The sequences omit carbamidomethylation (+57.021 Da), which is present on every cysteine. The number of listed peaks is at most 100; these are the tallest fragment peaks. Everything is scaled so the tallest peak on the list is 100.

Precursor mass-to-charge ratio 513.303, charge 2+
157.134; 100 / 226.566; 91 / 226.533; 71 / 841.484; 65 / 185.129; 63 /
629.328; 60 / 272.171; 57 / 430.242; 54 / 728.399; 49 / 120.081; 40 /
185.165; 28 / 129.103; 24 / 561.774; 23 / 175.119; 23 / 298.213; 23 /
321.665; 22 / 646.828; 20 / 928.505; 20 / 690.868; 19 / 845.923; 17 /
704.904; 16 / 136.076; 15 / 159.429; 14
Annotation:
  175.12 y1 +R
  272.17 y2 +P
  629.33 y5 +DLE
  728.40 y6 +V
  841.48 y7 +L
  185.13 b2 +AI
  298.21 b3 +L
  157.13 a2
Peptide: AILVDLEPR
Estimated confidence: high, 99%
Modified residues: none
Chemical formula: C46H80N12O14
Theoretical neutral mass: 1024.5917 Da
Cleavages seen: 5 of 8
Observed mass: 1024.591 Da
Order taken from the database: A1-I2, D5-E7

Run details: The specimen is from Fomitopsis pinicola. The protein sample was treated with trypsin for digestion. Instrument: Orbitrap Exploris 480.